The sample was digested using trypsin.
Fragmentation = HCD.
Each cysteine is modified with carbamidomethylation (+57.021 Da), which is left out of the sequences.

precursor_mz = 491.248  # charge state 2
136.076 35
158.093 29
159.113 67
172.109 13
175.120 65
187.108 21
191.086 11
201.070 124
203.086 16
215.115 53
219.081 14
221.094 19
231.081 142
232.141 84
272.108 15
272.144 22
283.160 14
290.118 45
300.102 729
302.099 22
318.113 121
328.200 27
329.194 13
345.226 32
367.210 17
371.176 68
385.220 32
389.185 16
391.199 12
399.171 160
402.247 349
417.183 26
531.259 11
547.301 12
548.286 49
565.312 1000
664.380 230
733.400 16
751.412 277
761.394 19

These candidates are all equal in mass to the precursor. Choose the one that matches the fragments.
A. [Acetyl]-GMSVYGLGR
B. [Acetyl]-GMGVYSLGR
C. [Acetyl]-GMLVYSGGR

A.

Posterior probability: 0.99
What each peak is: 136.076 is immonium Y, 158.093 is y1-NH3, 159.113 is int(SV-CO), 175.120 is y1, 187.108 is int(SV), 191.086 is int(MS-CO), 201.070 is int(MS-H2O), 203.086 is a2, 215.115 is y2-NH3, 219.081 is int(MS), 221.094 is int(YG), 231.081 is b2, 232.141 is y2, 283.160 is y5++, 290.118 is a3, 300.102 is b3-H2O, 318.113 is b3, 328.200 is y3-NH3, 345.226 is y3, 385.220 is y4-NH3, 389.185 is a4, 391.199 is int(YGLG), 399.171 is b4-H2O, 402.247 is y4, 417.183 is b4, 548.286 is y5-NH3, 565.312 is y5, 664.380 is y6, 733.400 is y7-H2O, 751.412 is y7